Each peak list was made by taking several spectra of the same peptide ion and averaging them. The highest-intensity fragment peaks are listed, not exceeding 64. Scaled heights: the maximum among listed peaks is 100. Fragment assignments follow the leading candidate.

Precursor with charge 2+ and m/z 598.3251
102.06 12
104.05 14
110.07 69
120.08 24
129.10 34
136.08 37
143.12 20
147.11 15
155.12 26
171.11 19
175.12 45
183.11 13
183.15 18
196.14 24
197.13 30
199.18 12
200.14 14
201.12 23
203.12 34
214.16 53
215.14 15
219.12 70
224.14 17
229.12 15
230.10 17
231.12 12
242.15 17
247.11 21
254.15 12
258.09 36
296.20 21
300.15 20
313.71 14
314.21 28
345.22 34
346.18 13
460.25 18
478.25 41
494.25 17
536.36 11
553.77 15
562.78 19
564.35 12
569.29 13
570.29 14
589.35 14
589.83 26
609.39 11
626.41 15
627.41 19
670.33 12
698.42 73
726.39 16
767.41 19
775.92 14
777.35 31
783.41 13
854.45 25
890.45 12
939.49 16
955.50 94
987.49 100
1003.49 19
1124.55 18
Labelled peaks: 110.07 [immonium H]; 175.12 [y1]; 314.21 [a3]; 589.83 [precursor-NH3^2]; 854.45 [y8]; 201.12 [a2]; 1003.49 [b10-H2O]; 767.41 [y7]; 229.12 [b2]; 890.45 [b9-H2O]
Candidates, best first: {"LDLSGDGLHLR": "90%"}
Cleavages seen: 4 of 10
Protein: Ribosomal RNA large subunit methyltransferase K/L (rlmL, P75864)
Location: 152-162

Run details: Sampled organism(s): Escherichia coli. Fragmentation mode: HCD.